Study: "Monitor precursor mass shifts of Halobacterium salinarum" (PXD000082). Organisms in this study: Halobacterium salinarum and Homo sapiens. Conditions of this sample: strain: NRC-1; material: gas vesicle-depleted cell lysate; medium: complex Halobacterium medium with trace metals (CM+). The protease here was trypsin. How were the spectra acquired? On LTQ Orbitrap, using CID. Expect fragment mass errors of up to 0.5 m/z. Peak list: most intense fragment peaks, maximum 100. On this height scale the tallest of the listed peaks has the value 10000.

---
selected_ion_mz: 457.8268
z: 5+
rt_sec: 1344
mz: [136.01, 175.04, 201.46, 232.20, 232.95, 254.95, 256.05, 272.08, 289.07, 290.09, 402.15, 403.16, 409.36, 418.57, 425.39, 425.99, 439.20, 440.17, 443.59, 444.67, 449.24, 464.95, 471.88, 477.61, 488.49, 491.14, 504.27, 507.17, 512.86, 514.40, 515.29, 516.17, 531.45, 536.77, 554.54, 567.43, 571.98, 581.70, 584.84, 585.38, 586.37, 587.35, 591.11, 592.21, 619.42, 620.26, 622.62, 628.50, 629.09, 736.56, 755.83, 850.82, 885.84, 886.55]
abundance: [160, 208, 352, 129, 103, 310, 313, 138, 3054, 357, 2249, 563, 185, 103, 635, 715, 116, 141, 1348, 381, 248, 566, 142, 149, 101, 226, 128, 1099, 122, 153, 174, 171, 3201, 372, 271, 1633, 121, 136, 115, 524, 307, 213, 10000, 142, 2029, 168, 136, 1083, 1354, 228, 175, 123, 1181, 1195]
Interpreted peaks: 175.04 y1 | 289.07 y3 | 402.15 y4 | 201.46 y4++ | 554.54 y16+++ | 736.56 b14++ | 567.43 b16+++ | 885.84 b17++ | 591.11 b17+++ | 403.16 y4 isotope
Candidate: YPGAHVDVDGEHGHVEAIIGGR
Probability correct: 99%
Mods: none
Formula: C99H149N31O32
Matched intensity: 50%
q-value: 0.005
Species: Halobacterium salinarum
Residues the ladder does not order: Y1-V6, D7-H14, V15-E16